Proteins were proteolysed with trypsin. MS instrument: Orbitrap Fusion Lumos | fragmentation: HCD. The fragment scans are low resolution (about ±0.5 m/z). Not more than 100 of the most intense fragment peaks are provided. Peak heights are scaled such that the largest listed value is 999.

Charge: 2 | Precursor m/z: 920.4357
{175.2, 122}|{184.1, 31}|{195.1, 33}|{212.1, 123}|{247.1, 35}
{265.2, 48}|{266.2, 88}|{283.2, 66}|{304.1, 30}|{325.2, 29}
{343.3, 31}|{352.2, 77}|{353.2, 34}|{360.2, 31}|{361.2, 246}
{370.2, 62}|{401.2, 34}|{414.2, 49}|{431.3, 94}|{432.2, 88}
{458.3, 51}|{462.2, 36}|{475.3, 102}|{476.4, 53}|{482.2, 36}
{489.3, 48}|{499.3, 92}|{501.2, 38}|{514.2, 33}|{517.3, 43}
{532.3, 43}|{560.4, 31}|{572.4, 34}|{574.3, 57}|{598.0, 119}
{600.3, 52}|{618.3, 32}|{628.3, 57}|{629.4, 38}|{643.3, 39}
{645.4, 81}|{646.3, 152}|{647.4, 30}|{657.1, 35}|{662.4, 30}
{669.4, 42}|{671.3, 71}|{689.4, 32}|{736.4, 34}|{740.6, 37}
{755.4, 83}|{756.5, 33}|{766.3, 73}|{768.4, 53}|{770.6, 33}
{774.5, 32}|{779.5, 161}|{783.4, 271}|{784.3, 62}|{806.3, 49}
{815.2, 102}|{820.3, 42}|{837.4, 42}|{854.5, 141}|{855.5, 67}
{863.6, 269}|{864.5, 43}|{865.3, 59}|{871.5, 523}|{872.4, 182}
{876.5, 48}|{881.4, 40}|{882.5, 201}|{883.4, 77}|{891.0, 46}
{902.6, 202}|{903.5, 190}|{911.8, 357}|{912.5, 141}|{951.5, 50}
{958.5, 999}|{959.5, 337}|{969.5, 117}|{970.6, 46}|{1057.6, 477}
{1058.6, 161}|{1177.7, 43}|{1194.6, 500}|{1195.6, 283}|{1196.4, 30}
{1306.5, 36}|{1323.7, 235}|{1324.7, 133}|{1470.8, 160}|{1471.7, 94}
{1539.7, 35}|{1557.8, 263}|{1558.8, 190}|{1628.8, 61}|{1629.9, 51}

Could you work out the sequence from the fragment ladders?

Precursor at m/z 920.4357 and 2+, hence neutral mass 1838.857 Da.

y-ion series, C-terminus onward, starting at 19.018 (water plus a proton):
y1 175.2: +156.2 = R
y2 304.1: +128.9 = E
y4 475.3: +171.2 = a gap that could be G + N
y5 574.3: +99.0 = V
y6 645.4: +71.1 = A
y7 774.5: +129.1 = E
y8 871.5: +97.0 = P
y9 958.5: +87.0 = S
y10 1057.6: +99.1 = V
y11 1194.6: +137.0 = H
y12 1323.7: +129.1 = E
y13 1470.8: +147.1 = F
y14 1557.8: +87.0 = S
y15 1628.8: +71.0 = A
End of the y ladder to MH+: 211.1 = a gap that could be N + P

Reading from the N-terminal end, the b series starts at a proton (1.007):
b2 212.1: +211.1 = a gap that could be N + P
b3 283.2: +71.1 = A
b4 370.2: +87.0 = S
b5 517.3: +147.1 = F
b6 646.3: +129.0 = E
b7 783.4: +137.1 = H
b8 882.5: +99.1 = V
b9 969.5: +87.0 = S
b11 1195.6: +226.1 = a gap that could be E + P, or L/I + L/I

So far the sequence reads {211.1}ASFEHVSPEAV{171.2}ER, with masses in place of the unread parts.

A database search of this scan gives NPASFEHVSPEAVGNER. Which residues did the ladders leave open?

NP weighs 211.096, for the gap of 211.1.
GN weighs 171.064, for the gap of 171.2.
The whole peptide comes to 1838.855 Da, against 1838.857 measured.

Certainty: near certain
What each peak is: y1 175.2, a2 184.1, b2-NH3 195.1, b2 212.1, b3-H2O 265.2, b3-NH3 266.2, b3 283.2, y2 304.1, b4-H2O 352.2, b4 370.2, y3-NH3 401.2, y4-NH3 458.3, y4 475.3, a5 489.3, b5-H2O 499.3, b5 517.3, y5 574.3, y11++ 598.0, a6 618.3, y6 645.4, b6 646.3, b6 13C 647.4, y12++ 662.4, a7 755.4, b7-NH3 766.3, y7 774.5, y14++ 779.5, b7 783.4, b7 13C 784.3, y15++ 815.2, y16++ 863.6, b8-NH3 865.3, y8 871.5, y8 13C 872.4, b8 882.5, b8 13C 883.4, parent-H2O++ 911.8, b9-H2O 951.5, y9 958.5, y9 13C 959.5, b9 969.5, b9 13C 970.6, y10 1057.6, y10 13C 1058.6, y11 1194.6, b11 1195.6, b11 13C 1196.4, y12 1323.7, y12 13C 1324.7, y13 1470.8, y13 13C 1471.7, y14-H2O 1539.7, y14 1557.8, y14 13C 1558.8, y15 1628.8, y15 13C 1629.9